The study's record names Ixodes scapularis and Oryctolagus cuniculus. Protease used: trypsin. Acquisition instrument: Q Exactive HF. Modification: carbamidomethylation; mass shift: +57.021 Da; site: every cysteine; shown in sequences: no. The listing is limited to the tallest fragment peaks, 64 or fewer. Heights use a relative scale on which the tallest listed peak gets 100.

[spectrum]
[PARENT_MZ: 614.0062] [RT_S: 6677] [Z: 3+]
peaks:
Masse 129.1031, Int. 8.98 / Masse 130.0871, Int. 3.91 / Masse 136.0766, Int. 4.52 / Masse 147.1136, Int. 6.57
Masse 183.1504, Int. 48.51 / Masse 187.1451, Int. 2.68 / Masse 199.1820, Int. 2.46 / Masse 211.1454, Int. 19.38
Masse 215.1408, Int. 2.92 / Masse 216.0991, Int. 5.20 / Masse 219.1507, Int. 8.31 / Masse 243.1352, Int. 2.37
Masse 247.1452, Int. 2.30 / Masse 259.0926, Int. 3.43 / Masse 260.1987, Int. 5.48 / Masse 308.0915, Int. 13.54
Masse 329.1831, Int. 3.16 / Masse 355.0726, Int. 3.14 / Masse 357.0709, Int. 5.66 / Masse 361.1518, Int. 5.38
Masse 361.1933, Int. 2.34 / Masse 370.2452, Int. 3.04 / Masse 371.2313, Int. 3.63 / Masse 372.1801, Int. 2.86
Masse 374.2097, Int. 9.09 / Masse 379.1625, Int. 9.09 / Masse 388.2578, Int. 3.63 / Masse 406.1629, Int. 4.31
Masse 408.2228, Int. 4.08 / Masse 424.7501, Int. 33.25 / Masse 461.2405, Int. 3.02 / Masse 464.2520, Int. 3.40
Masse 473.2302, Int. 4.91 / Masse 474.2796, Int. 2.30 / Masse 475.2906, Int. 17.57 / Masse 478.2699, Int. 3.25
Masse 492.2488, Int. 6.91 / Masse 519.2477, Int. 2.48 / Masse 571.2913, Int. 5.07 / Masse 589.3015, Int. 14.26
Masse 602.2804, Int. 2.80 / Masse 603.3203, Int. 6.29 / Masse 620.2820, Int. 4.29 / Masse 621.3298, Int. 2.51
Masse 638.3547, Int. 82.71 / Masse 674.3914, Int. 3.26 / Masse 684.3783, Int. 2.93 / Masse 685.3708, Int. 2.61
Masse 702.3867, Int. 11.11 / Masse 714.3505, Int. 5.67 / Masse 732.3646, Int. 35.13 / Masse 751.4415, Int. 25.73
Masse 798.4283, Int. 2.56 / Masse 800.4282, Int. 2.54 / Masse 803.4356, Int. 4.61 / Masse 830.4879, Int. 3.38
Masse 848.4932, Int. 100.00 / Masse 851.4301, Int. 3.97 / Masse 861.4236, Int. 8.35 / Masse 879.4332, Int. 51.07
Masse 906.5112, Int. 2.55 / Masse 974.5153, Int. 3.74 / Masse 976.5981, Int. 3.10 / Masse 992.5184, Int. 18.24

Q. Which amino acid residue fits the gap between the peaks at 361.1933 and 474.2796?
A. The residue mass of leucine or isoleucine (L/I) is 113.0841, which matches the gap of 113.0863.

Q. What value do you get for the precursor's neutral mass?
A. 1838.997 Da, found by subtracting 1.00728 from the m/z and multiplying the difference by 3.

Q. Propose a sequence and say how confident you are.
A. KMTLEEFLPIYSQIK
P(correct): 99%

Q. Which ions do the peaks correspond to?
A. y1+ at 147.1136, y2+ at 260.1987, y3+ at 388.2578, y4+ at 475.2906, y5+ at 638.3547, y6+ at 751.4415, y7+ at 848.4932, y7++ at 424.7501, b3+ at 361.1933, b4+ at 474.2796, b5+ at 603.3203, b6+ at 732.3646, b7+ at 879.4332, b8+ at 992.5184, y1-H2O+ at 129.1031, y1-NH3+ at 130.0871, y3-H2O+ at 370.2452, y3-NH3+ at 371.2313, y5-NH3+ at 621.3298, y7-H2O+ at 830.4879, b6-H2O+ at 714.3505, b7-H2O+ at 861.4236, b8-H2O+ at 974.5153, LP-CO internal at 183.1504, TL-CO internal at 187.1451, LP internal at 211.1454, TL internal at 215.1408, SQ internal at 216.0991, LE internal at 243.1352, EE internal at 259.0926, SQI internal at 329.1831, YSQ-H2O internal at 361.1518, LEE internal at 372.1801, PIY internal at 374.2097, YSQ internal at 379.1625, EEF internal at 406.1629, PIYS internal at 461.2405, TLEE internal at 473.2302, IYSQ internal at 492.2488, LEEF internal at 519.2477, PIYSQ internal at 589.3015, PIYSQI internal at 702.3867, immonium Y at 136.0766

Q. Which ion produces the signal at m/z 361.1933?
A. m/z 361.1933 is identified as b3+, representing the first 3 residues (KMT), charge 1+.

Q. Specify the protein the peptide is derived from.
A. Putative myosin alkali light chain protein (A0A4D5RFL1, Ixodes scapularis), residues 61 to 75 (shared; other genes: 1).

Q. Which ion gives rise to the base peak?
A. m/z 848.4932: y7+, the last 7 residues (PIYSQIK), charge 1+.